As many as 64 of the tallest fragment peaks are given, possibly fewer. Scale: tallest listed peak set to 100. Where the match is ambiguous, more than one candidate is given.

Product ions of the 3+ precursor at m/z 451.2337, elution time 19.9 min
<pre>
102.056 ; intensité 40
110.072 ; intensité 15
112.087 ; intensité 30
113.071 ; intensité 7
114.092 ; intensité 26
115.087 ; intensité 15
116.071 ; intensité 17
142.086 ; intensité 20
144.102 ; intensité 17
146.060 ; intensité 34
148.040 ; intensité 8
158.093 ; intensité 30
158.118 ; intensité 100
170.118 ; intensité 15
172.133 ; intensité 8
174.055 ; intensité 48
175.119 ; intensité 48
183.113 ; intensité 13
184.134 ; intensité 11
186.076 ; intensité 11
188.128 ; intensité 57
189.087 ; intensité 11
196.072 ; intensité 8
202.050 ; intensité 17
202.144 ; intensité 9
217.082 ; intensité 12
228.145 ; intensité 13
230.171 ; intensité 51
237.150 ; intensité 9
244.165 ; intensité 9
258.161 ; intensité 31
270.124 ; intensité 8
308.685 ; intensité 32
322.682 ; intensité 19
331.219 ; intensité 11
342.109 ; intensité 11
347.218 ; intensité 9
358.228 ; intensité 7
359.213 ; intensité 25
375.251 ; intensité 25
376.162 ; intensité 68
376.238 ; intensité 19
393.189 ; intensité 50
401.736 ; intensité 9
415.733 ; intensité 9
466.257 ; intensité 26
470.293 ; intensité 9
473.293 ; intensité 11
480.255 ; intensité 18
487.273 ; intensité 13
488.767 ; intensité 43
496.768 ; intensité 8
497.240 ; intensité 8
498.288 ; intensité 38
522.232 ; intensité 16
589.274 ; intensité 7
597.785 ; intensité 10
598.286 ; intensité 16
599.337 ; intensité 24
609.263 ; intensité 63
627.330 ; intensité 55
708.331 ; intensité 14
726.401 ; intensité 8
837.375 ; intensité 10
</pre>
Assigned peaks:
175.119,y1 +R
393.189,y2 +W[Dioxidation]
522.232,y3 +E
609.263,y4 +S
708.331,y5 +V
837.375,y6 +E
497.240,y7++ +R
359.213,b1 +[TMT6plex]-E
258.161,b2++ +R
322.682,b3++ +E
415.733,b5++ +VS
480.255,b6++ +E
158.093,y1-NH3
376.162,y2-NH3
498.288,b2-NH3
627.330,b3-NH3
726.401,b4-NH3
331.219,a1
102.056,imm E
112.087,imm R-NH3
230.171,whole tag
Best match: [TMT6plex]-EREVSEW[Dioxidation]R (probable)
Modifications: a TMT 6/10/11-plex tag on the N-terminus and dioxidation on W7
Chemical formula: C54[13C]4H91N16[15N]O20
Monoisotopic mass: 1350.6731 Da
Cleavages seen: 7 of 7
Protein match: Transforming acidic coiled-coil-containing protein 2 (Tacc2, Q9JJG0)
Species: Mus musculus
Neutral mass: 1350.679 Da
Residues the ladder does not order: none

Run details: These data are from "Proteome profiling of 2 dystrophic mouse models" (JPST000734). Sample species: Mus musculus. Conditions of this sample: strain: C57BL/6 background; material: tibialis anterior muscle; health: mixed: healthy and Duchenne muscular dystrophy models; time: 16 weeks of age; multiplexed genotypes: wild type, mdx, mdx52 (3 mice each); fraction: IEF fraction 63. Protease: trypsin. Acquired on Q Exactive with HCD.